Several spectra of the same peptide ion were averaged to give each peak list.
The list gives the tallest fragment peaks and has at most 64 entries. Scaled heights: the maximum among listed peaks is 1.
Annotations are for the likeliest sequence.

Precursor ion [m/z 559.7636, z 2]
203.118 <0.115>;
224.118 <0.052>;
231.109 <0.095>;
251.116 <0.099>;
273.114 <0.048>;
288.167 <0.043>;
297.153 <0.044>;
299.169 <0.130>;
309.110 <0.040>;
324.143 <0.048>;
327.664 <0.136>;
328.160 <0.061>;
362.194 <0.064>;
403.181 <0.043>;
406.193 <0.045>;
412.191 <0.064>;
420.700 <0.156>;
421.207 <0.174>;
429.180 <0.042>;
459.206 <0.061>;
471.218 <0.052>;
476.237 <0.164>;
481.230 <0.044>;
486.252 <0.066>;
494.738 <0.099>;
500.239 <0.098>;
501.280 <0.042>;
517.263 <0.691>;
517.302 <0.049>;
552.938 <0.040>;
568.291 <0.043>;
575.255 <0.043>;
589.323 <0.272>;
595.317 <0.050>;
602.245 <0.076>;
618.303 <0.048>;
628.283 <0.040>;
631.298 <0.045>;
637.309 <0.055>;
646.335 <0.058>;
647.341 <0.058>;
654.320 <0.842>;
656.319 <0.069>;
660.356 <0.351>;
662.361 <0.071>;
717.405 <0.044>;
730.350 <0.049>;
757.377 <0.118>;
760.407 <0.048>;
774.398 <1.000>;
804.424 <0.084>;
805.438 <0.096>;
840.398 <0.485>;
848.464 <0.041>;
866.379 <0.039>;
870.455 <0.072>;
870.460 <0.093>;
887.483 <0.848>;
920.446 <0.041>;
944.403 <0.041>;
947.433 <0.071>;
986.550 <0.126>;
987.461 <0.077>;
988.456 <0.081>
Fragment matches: y5 = 517.263; y6 +H = 654.320; y6++ = 327.664; y7 +W = 840.398; y7++ = 420.700; y8 +F = 987.461; b4 = 602.245; y2-NH3 = 273.114; y5-NH3 = 500.239; y7-NH3++ = 412.191; a2 = 251.116; y6++ iso1 = 328.160; y8 iso1 = 988.456
Candidate: MFWHGVADR, 99%
Calculated monoisotopic mass: 1117.5127 Da; Explained intensity: 34%; Order taken from the database: G5-R9

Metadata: Sample: Zea mays. The data were collected using CID fragmentation.